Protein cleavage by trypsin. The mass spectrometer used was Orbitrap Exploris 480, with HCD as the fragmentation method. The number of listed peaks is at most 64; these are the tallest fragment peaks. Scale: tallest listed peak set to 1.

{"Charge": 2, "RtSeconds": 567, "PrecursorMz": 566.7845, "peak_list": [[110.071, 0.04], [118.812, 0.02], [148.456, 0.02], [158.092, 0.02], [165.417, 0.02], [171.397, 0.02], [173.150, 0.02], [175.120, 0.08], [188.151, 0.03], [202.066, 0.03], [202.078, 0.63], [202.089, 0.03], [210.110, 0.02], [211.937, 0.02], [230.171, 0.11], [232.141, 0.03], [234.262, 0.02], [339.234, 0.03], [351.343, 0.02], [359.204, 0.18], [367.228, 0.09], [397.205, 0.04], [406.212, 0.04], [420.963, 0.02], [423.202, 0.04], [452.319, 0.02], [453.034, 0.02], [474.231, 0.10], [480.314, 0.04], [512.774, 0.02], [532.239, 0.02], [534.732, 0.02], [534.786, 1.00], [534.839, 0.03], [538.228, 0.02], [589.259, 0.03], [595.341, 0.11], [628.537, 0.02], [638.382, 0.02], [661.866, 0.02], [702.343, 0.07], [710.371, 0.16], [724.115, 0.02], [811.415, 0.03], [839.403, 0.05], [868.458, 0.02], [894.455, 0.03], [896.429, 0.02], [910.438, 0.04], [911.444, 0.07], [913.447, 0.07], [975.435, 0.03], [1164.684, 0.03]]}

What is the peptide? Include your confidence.
[TMT6plex]-HIDDTM[Oxidation]R [0.99]

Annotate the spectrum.
immonium H	110.071
y1-NH3	158.092
y1	175.120
intact tag	230.171
a1	339.234
y3-CH4SO	359.204
b1	367.228
b5-H2O++	397.205
b5++	406.212
y3	423.202
a2	452.319
y4-CH4SO	474.231
b2	480.314
prec-CH4SO++	534.786
y4	538.228
y5-CH4SO	589.259
b3	595.341
y6-CH4SO	702.343
b4	710.371
b5	811.415
b6-CH4SO	894.455